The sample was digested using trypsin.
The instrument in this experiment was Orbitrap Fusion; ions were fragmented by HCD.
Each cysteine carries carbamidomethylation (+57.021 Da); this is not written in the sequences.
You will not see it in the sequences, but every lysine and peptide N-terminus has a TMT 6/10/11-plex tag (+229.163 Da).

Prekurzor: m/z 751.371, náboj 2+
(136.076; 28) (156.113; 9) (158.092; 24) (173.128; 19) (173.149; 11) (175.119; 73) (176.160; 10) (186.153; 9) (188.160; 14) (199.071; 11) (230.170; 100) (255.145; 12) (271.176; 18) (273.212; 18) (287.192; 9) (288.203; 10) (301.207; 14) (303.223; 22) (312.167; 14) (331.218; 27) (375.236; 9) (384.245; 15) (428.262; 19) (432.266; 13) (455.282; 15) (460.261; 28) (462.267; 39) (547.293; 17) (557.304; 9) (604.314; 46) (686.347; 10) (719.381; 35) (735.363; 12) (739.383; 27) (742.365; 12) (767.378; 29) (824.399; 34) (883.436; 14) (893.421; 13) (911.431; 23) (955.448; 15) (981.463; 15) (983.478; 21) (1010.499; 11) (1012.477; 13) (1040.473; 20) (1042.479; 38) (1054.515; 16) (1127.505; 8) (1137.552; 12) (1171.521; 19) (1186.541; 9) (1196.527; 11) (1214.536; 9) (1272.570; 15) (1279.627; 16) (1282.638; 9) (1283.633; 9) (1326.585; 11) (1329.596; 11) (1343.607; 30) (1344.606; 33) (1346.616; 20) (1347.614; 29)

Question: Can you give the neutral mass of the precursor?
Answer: Neutral mass: 1500.727 Da; formula: (m/z − 1.00728) × 2.

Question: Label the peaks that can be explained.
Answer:
175.119  y1+
288.203  y2+
375.236  y3+
462.267  y4+
735.363  y7+
955.448  y9+
1042.479  y10+
1171.521  y11+
331.218  b1+
460.261  b2+
547.293  b3+
604.314  b4+
767.378  b5+
824.399  b6+
911.431  b7+
1040.473  b8+
1127.505  b9+
1214.536  b10+
158.092  y1-NH3+
271.176  y2-NH3+
893.421  b7-H2O+
1196.527  b10-H2O+
303.223  a1+
432.266  a2+
739.383  a5+
883.436  a7+
1012.477  a8+
1186.541  a10+
742.365  prec-H2O++
136.076  imm(Y)
230.170  tag ion

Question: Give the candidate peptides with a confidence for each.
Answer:
1. TESGYGSESSLR | firm

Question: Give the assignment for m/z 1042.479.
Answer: What appears at m/z 1042.479 is y10+, namely the last 10 residues (SGYGSESSLR), charge 1+.

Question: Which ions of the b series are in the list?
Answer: b1, b2, b3, b4, b5, b6, b7, b8, b9 and b10.